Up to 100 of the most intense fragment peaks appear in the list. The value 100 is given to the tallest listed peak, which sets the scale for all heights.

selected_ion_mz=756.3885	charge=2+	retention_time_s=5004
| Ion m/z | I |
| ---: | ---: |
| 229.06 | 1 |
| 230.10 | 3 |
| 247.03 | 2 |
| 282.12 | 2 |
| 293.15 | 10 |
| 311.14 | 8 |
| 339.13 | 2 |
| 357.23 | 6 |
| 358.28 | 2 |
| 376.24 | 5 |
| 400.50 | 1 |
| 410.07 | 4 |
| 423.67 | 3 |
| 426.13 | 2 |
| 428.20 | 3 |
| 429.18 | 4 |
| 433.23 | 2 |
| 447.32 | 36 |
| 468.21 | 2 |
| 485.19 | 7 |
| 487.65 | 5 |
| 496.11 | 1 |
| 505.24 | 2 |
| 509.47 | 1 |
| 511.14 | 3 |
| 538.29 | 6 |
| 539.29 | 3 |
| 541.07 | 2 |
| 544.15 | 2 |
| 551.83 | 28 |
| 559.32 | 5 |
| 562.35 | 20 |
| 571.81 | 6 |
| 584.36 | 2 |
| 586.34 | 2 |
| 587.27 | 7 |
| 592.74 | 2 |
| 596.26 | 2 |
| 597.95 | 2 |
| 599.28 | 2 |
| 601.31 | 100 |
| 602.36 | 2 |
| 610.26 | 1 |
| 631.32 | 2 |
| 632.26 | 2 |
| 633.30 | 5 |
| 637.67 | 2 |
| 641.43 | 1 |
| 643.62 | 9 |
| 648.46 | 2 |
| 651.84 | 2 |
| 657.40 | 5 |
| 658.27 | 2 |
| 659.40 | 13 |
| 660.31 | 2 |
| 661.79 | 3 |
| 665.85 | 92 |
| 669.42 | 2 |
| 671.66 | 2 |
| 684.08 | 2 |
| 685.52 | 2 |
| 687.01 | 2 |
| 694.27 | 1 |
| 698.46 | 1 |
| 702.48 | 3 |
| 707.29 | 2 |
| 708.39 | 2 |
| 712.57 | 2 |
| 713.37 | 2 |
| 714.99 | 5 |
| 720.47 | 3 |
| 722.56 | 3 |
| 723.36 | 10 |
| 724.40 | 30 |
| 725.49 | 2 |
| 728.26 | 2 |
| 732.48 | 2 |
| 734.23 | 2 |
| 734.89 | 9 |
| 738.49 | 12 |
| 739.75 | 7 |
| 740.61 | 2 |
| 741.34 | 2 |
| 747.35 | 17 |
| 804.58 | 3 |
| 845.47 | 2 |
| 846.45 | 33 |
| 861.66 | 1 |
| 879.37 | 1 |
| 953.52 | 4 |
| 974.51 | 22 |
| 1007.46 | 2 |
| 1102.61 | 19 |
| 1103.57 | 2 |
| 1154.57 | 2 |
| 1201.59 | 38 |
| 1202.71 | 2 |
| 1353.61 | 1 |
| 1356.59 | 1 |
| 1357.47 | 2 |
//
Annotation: 311.14 y2, 410.07 y3, 538.29 y4, 1154.57 y9, 505.24 b2, 633.30 b3, 846.45 b5, 974.51 b6, 1102.61 b7, 1201.59 b8, 293.15 y2-H2O, 539.29 y4 13C, 1103.57 b7 13C, 1202.71 b8 13C
Peptide matches: {"(tmt)-QFQNVQQVEY": "99%"}
Chemical formula: C65[13C]4H103N16[15N]O21 | Neutral mass: 1510.762 Da | Cleavage: one end was not made by the enzyme | Order not shown by the fragments: N4-V5, E9-Y10

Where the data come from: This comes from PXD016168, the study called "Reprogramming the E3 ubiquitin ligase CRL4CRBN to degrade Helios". The origin of the sample is Homo sapiens. Conditions of this sample: run type: fraction series; strain: Jurkat; material: cells; health: T-cell acute lymphoblastic leukemia cell line; time: 4 hours; tmt channels: vehicle (DMSO) x3, ALV1 1 µM, ALV2 1 µM; fraction: 7. Digest: trypsin. Fragmentation: CID; instrument: Orbitrap Fusion Lumos. Fragment masses are of low resolution, good to about 0.5 m/z.